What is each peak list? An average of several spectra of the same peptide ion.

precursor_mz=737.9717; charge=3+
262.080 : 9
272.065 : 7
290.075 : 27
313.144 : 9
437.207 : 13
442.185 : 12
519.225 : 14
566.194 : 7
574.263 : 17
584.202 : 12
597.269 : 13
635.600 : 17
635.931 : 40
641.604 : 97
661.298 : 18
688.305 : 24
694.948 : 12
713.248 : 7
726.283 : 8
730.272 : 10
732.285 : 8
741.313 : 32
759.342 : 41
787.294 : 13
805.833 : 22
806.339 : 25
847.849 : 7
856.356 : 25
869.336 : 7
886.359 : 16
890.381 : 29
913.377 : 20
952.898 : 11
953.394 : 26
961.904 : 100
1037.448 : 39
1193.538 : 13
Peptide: EC(+57.02)PNTEC(+57.02)GAGVFMANHFDR
Estimated confidence: 0.99
Modified residues: carbamidomethylation on C2 and carbamidomethylation on C7 | Elemental formula: C91H134N28O31S3 | Explained intensity: 68% | Organism: Zea mays
Fragment assignments:
ion	m/z
a(2)	262.080
b(2)-18	272.065
b(2)	290.075
internal PNT	313.144
y(3)	437.207
internal PNTE	442.185
y(8)^2	519.225
y(4)	574.263
b(5)-18	584.202
y(10)^2	597.269
y(17)^3	641.604
y(12)^2	661.298
y(5)	688.305
y(18)^3	694.948
b(6)-18	713.248
precursor-17^3	732.285
y(13)^2	741.313
y(6)	759.342
y(14)^2	805.833
y(14)^2 iso1	806.339
y(15)-17^2	847.849
y(15)^2	856.356
y(7)	890.381
y(16)^2	913.377
y(8)	1037.448
y(10)	1193.538

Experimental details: The sample was obtained from Zea mays. Fragmentation | CID.